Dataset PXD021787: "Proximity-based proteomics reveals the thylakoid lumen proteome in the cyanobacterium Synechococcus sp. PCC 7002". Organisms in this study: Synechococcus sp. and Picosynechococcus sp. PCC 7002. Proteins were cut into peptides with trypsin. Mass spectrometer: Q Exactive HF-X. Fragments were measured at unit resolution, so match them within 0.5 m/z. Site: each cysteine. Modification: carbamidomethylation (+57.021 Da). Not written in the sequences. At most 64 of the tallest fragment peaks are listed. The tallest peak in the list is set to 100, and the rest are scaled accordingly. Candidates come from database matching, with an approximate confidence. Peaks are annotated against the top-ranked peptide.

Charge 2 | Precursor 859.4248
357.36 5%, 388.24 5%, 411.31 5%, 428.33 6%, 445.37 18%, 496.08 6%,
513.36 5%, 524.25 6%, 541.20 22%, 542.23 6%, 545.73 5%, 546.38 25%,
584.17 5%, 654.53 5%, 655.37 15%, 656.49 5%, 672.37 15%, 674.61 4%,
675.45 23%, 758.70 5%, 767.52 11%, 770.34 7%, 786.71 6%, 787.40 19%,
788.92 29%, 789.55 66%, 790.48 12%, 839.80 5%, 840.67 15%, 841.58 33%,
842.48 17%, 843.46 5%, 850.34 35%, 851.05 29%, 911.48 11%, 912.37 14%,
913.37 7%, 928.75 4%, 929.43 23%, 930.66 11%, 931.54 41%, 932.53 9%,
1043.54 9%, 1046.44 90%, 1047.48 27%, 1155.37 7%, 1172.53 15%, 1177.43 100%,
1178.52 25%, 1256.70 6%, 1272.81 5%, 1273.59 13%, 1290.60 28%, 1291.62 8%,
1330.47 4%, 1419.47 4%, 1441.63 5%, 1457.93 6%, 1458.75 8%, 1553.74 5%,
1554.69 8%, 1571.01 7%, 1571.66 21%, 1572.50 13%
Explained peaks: {"y_4": 388.24, "y_5 +G": 445.37, "y_6 +T": 546.38, "y_7 +E": 675.45, "y_8 +N": 789.55, "y_10 +AA": 931.54, "y_11 +D": 1046.44, "y_12 +M": 1177.43, "y_13 +L": 1290.60, "y_15^2+ +NE": 767.52, "b_5": 541.20, "b_6 +M": 672.37, "b_7 +D": 787.40, "b_9 +AA": 929.43, "b_10 +N": 1043.54, "b_11 +E": 1172.53, "b_12 +T": 1273.59, "b_13 +G": 1330.47, "b_15 +GA": 1458.75, "b_16 +I": 1571.66, "y_13-H2O": 1272.81, "b_4-NH3": 411.31, "b_5-NH3": 524.25, "b_6-H2O": 654.53, "b_6-NH3": 655.37, "b_7-NH3": 770.34, "b_9-H2O": 911.48, "b_9-NH3": 912.37, "b_11-NH3": 1155.37, "b_12-NH3": 1256.70, "b_15-NH3": 1441.63, "b_16-H2O": 1553.74, "b_16-NH3": 1554.69, "a_5": 513.36, "precursor-H2O^2+": 850.34, "b_5 isotope": 542.23, "b_6-NH3 isotope": 656.49, "y_8 isotope": 790.48, "y_10 isotope": 932.53, "y_11 isotope": 1047.48, "y_12 isotope": 1178.52, "y_13 isotope": 1291.62, "b_16 isotope": 1572.50}
Plausible peptides: {"LANELMDAANETGGAIK": "99%"}
Modifications: none
Mass error: -0.1 ppm
Protein: Small ribosomal subunit protein uS7 (rpsG, B1XI65)
Location: 120-136
Measured neutral mass: 1716.835 Da